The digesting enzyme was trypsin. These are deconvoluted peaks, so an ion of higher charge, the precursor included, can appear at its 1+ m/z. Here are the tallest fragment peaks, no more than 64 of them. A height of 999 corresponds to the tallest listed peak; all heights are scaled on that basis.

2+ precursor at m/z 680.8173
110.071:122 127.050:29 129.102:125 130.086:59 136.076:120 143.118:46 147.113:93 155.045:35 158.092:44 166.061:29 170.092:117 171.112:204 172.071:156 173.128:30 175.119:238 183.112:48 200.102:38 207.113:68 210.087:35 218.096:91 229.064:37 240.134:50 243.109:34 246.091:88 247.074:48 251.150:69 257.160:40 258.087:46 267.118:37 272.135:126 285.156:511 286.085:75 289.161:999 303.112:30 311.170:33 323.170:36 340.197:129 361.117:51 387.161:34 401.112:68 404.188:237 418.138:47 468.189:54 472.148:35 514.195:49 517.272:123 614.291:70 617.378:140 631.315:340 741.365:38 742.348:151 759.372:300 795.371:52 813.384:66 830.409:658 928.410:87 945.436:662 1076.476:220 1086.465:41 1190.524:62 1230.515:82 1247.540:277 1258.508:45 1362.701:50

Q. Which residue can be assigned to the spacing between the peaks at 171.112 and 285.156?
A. Measured gap 114.044 versus residue mass 114.043: a match to asparagine (N).

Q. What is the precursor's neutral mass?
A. From (m/z − 1.00728) × 2 we get 1359.620 Da.

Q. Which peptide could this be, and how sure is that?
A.
1) IGNMDAQNIDNR | very strong

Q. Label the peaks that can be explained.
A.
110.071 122 n/a
127.050 29 n/a
129.102 125 n/a
130.086 59 n/a
136.076 120 n/a
143.118 46 a2
147.113 93 n/a
155.045 35 n/a
158.092 44 y1-NH3
166.061 29 n/a
170.092 117 n/a
171.112 204 b2
172.071 156 internal-GN
173.128 30 n/a
175.119 238 y1
183.112 48 n/a
200.102 38 internal-AQ
207.113 68 n/a
210.087 35 n/a
218.096 91 internal-NM-CO
229.064 37 n/a
240.134 50 n/a
243.109 34 internal-QN
246.091 88 internal-NM
247.074 48 internal-MD
251.150 69 n/a
257.160 40 a3
258.087 46 n/a
267.118 37 n/a
272.135 126 y2-NH3
285.156 511 b3
286.085 75 n/a
289.161 999 y2
303.112 30 internal-GNM
311.170 33 n/a
323.170 36 n/a
340.197 129 n/a
361.117 51 internal-NMD
387.161 34 y3-NH3
401.112 68 n/a
404.188 237 y3
418.138 47 internal-GNMD
468.189 54 n/a
472.148 35 n/a
514.195 49 b5-NH3
517.272 123 y4
614.291 70 y5-NH3
617.378 140 n/a
631.315 340 y5
741.365 38 y6-H2O
742.348 151 y6-NH3
759.372 300 y6
795.371 52 n/a
813.384 66 y7-NH3
830.409 658 y7
928.410 87 y8-NH3
945.436 662 y8
1076.476 220 y9
1086.465 41 n/a
1190.524 62 y10
1230.515 82 y11-NH3
1247.540 277 y11
1258.508 45 n/a
1362.701 50 n/a